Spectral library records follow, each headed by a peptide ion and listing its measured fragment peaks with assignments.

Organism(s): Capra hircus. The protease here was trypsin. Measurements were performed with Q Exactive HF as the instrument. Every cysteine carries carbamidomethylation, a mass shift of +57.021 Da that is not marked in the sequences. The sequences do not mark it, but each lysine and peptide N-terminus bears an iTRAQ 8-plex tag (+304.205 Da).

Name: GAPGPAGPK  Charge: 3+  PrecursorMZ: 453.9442
  104.0528 : 2
  110.0712 : 16
  127.0864 : 20 (PG-CO internal)
  129.1023 : 3
  136.0758 : 4
  139.0869 : 7
  141.0924 : 6
  141.1043 : 16
  143.1019 : 3
  145.1003 : 6
  147.1097 : 16
  149.1165 : 10
  153.1074 : 10
  155.0815 : 21 (PG internal)
  157.0975 : 4
  159.1045 : 5
  163.0971 : 2
  163.1118 : 4
  165.1188 : 2
  166.1022 : 2
  169.0971 : 9 (AP internal)
  175.1190 : 3
  181.6191 : 3
  185.1198 : 2
  201.1817 : 17
  203.1841 : 18
  205.1907 : 16
  219.1925 : 13
  221.1941 : 14
  223.2009 : 11
  226.1194 : 8
  227.4120 : 3
  252.1350 : 4
  265.6645 : 5
  274.6868 : 35 (y2 2+)
  285.1683 : 3
  294.1736 : 7
  303.1981 : 2 (y3 2+)
  305.2084 : 11 (intact tag)
  323.1732 : 4
  323.2195 : 5
  360.2469 : 5
  362.2298 : 50 (b1)
  369.2076 : 2
  390.2345 : 2
  394.2090 : 2
  399.2449 : 3
  405.2713 : 26 (a2)
  429.2401 : 3
  432.2677 : 2
  433.2666 : 85 (b2)
  444.7721 : 2
  451.3135 : 45 (y1)
  508.3392 : 3
  530.3192 : 5 (b3)
  548.3674 : 22 (y2)
  559.3471 : 5 (a4)
  586.3338 : 4
  587.3414 : 100 (b4)
  605.3875 : 16 (y3)
  676.4229 : 10 (y4)
  727.4365 : 4 (a6)
  755.4230 : 3 (b6)
  812.4570 : 2 (b7)
Match probability: 0.99